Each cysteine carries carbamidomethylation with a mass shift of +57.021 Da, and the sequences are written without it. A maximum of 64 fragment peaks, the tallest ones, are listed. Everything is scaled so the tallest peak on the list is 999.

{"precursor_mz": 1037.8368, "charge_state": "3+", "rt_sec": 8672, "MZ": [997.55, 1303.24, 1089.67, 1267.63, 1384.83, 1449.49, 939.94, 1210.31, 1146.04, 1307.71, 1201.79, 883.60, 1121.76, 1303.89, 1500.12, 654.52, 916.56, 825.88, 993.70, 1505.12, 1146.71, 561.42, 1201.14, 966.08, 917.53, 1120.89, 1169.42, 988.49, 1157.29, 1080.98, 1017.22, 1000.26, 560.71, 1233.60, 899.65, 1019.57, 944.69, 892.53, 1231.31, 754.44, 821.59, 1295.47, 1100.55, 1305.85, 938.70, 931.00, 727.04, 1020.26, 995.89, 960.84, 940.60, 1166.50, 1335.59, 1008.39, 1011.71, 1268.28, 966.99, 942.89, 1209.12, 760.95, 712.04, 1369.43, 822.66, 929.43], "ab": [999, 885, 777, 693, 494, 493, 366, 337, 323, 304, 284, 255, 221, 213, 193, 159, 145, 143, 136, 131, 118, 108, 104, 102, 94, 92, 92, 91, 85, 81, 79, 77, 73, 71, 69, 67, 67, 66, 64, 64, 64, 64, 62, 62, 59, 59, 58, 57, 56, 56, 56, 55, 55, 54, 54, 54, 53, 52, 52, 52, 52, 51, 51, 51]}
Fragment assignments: [(1121.76, "y9"), (561.42, "y9++"), (1307.71, "y10 +W"), (654.52, "y10++"), (712.04, "y11++ +D"), (825.88, "y13++ +DL"), (883.60, "y14++ +D"), (939.94, "y15++ +L"), (997.55, "y16++ +D"), (1089.67, "y18++ +LA"), (1146.04, "y19++ +L"), (1210.31, "y20++ +Q"), (1267.63, "y21++ +D"), (1303.24, "y22++ +A"), (1384.83, "y23++ +Y"), (1449.49, "y24++ +E"), (1500.12, "y25++ +T"), (1233.60, "b11"), (995.89, "b17++"), (1209.12, "b21++"), (988.49, "y16-H2O++"), (1201.14, "y20-H2O++"), (916.56, "b8-H2O"), (1019.57, "a9"), (1080.98, "y18-NH3++ or y18-H2O++"), (917.53, "b8-H2O isotope")]
Proposed peptide: ITEYADQLLADLDDLDWPESLK(+8.01)DMQR(+10.01)
Probability correct: 0.99
Other contenders: -
Modifications: a heavy SILAC label on K22 and a heavy SILAC label on R26
Molecular formula: C123[13C]12H209N27[15N]6O48S
Theoretical neutral mass: 3110.4873 Da
Matched intensity: 72%
Bonds covered: 16 of 25
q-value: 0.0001
Taxon: Staphylococcus aureus
Residues the ladder does not order: L9-A10, D14-L15, P18-L21, K22-R26

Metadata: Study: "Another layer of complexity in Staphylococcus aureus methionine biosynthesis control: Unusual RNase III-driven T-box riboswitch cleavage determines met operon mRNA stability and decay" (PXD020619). Source species: Staphylococcus aureus subsp. aureus str. Newman. Enzyme used for proteolysis: trypsin. Fragmented using CID. MS2 resolution: low (0.5 m/z tolerance).